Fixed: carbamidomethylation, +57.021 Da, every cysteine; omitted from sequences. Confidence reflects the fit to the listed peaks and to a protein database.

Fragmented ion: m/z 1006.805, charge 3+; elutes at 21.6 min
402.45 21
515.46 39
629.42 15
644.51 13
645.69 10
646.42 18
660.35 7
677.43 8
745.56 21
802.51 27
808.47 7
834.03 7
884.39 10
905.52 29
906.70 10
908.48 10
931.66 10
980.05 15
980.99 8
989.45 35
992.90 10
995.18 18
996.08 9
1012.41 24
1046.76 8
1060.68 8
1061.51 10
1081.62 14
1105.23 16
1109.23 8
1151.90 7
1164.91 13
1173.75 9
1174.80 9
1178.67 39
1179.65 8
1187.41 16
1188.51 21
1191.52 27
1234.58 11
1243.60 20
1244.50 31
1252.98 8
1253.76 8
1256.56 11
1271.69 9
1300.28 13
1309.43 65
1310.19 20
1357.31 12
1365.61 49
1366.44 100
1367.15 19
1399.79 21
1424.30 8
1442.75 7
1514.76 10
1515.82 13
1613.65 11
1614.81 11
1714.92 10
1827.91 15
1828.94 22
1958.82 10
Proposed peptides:
  LNFDGVFDTDFGADVTIMEEGTELINR [0.99]
Modified residues: none | Formula: C132H200N32O47S | Intensity explained: 46% | Neutral mass: 3017.393 Da | Stretches of unproven order: L1-V6, F7-D8, T9-F11, G12-A13, V15-T16, N26-R27
Peak labels: 1309.43 = b24++; 1365.61 = b25++; 515.46 = y4; 905.52 = b17-H2O++; 802.51 = y7; 745.56 = y6; 1399.79 = b13; 402.45 = y3; 1188.51 = b22++; 1243.60 = b23-H2O++ or a11; 646.42 = b6; 1187.41 = y21++; 1827.91 = b17; 980.05 = b18++; 629.42 = b6-NH3; 644.51 = y5; 1300.28 = b24-H2O++; 1514.76 = b14; 931.66 = y8; 1714.92 = b16; 908.48 = b8; 1173.75 = y10-H2O; 1271.69 = b11; 1174.80 = y10-H2O 13C; 1060.68 = y9; 1252.98 = b23++; 1109.23 = b20++

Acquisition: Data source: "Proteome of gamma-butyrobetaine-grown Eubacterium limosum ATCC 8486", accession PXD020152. Origin (species): Eubacterium limosum. Recorded for this sample: strain: ATCC 8486; genome: CP019962.1; material: cells; treatment: gamma-butyrobetaine as growth substrate; dose: 50 mM; medium: defined anaerobic low salt medium. Proteolytic enzyme: trypsin. The experiment used Orbitrap Fusion as its mass spectrometer. The fragment scans are low resolution (about ±0.5 m/z).